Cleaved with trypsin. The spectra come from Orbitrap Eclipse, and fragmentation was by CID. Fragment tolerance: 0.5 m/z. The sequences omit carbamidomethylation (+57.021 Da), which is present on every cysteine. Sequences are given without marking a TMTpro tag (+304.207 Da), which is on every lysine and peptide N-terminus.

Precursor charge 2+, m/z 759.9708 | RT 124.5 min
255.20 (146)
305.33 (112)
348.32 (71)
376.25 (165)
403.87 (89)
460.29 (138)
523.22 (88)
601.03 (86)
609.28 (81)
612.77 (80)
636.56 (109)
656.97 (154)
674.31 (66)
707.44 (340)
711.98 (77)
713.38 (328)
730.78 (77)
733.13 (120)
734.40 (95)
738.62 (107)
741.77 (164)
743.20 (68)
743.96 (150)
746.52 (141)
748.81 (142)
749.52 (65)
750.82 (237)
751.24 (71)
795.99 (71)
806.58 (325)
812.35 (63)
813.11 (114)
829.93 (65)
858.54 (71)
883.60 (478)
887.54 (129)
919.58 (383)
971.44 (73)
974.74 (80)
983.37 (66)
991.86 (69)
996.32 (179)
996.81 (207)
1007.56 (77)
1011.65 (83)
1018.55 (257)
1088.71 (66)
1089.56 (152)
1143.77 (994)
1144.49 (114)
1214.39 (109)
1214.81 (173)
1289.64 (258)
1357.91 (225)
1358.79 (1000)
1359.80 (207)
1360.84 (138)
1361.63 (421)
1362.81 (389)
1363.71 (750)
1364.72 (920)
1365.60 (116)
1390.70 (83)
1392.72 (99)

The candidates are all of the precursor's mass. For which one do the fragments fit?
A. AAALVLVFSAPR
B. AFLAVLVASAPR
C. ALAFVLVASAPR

B = AFLAVLVASAPR. Matched b and y ion counts: 4 for A, 13 for B and 9 for C.

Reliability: secure
Explained peaks: y11 at 1143.77; y9 at 883.60; b6 at 919.58; b4 at 707.44; y7 at 713.38; b5 at 806.58; b7 at 1018.55; precursor-H2O++ at 750.82; y10 at 996.81; b1 at 376.25; b8 at 1089.56; y2-NH3 at 255.20; b3 at 636.56; b2 at 523.22; a1 at 348.32; y8 at 812.35